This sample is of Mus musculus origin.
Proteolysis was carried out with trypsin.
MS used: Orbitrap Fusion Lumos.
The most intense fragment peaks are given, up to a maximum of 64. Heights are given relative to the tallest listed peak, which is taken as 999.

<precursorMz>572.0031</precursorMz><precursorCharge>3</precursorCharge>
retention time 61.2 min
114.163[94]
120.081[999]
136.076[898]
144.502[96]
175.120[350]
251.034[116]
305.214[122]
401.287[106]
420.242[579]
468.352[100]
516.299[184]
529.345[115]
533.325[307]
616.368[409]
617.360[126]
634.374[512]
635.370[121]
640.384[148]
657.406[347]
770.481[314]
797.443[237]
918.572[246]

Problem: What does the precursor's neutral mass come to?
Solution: The neutral mass is 1712.987 Da, from (m/z − 1.00728) × 3.

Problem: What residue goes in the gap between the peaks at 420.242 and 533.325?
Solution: The spacing of 113.083 matches leucine or isoleucine (L/I), whose residue mass is 113.084.

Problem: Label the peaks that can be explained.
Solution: 175.120: y1 +R | 401.287: y3 +LL | 529.345: y4 +Q | 657.406: y5 +Q | 770.481: y6 +I | 420.242: b1 +[TMTpro]-D | 533.325: b2 +I | 634.374: b3 +T | 797.443: b4 +Y | 640.384: y5-NH3 | 616.368: b3-H2O | 120.081: F immonium | 136.076: Y immonium | 305.214: cleaved tag

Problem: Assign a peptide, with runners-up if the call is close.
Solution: [TMTpro]-DITYFIQQLLR (firm, 99%)

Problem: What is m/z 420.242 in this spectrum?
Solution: Ion b1 is the peak at m/z 420.242: the first residue (D), charge 1+.

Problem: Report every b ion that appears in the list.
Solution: b1, b2, b3 and b4.

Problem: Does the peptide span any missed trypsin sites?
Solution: No missed cleavages.